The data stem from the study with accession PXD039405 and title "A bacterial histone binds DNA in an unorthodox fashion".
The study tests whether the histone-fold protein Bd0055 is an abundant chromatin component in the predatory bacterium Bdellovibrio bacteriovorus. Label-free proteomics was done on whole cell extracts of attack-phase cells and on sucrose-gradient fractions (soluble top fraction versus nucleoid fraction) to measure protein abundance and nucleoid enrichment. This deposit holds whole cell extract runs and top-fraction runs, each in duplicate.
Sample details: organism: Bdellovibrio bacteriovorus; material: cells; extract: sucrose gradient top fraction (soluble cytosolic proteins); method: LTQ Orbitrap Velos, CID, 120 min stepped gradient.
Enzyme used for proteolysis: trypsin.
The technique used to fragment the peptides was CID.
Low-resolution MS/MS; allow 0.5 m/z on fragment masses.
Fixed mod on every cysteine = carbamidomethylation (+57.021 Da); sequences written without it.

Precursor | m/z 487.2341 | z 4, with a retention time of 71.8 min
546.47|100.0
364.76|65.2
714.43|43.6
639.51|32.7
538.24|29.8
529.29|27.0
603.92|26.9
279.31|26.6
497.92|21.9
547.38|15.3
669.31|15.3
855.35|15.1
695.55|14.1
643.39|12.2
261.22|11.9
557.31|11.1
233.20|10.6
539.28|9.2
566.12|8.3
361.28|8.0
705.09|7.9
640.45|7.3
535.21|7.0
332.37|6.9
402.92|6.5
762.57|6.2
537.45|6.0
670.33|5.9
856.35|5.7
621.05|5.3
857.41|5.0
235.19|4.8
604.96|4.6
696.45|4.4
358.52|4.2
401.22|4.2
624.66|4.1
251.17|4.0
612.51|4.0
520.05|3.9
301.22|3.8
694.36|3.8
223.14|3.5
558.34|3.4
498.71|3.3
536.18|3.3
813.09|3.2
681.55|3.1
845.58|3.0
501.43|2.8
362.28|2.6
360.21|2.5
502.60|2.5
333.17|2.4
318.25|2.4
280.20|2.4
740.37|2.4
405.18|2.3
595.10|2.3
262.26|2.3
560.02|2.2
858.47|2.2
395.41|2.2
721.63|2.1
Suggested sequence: HIATDMADPHYHPVWR [99%]
Chemical formula: C88H124N26O23S | Calculated mass: 1944.9053 Da | Explained intensity: 66% | Bond coverage: 9 of 15
Assignments:
- 361.28: y2
- 557.31: y4
- 279.31: y4^2+
- 694.36: y5
- 497.92: y7^2+
- 546.47: y8^2+
- 364.76: y8^3+
- 639.51: y10^2+
- 566.12: y14^3+
- 251.17: b2
- 538.24: b5
- 669.31: b6
- 740.37: b7
- 855.35: b8
- 695.55: b12^2+
- 529.29: b14^3+
- 233.20: b2-18
- 405.18: b4-18
- 223.14: a2
- 603.92: y9^2+ or y15^3+
- 362.28: y2 isotope
- 558.34: y4 isotope
- 670.33: b6 isotope
- 856.35: b8 isotope